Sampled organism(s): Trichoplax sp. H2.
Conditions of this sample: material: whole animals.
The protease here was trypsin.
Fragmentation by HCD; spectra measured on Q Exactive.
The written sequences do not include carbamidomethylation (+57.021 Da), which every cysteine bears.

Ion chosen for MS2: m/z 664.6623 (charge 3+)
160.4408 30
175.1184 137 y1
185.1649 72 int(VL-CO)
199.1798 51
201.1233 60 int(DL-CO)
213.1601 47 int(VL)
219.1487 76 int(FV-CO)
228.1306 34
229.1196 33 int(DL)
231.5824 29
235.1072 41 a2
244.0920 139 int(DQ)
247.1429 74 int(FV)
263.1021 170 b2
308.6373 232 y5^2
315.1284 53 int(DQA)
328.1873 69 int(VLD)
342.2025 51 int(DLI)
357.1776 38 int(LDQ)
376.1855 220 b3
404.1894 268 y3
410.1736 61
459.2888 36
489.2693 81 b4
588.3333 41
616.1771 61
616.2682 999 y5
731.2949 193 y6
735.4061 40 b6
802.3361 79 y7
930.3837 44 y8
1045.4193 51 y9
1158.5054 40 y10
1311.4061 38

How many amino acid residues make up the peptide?
It has 17 residues.

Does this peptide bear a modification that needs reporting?
No reportable modification.

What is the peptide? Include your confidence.
FDLIFVVLDQADPDNDR
Estimated confidence: 99%
Close rivals: none

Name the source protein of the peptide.
DNA replication licensing factor MCM3 (TRIADDRAFT_50536, B3S1I2, Trichoplax adhaerens), residues 476 to 492.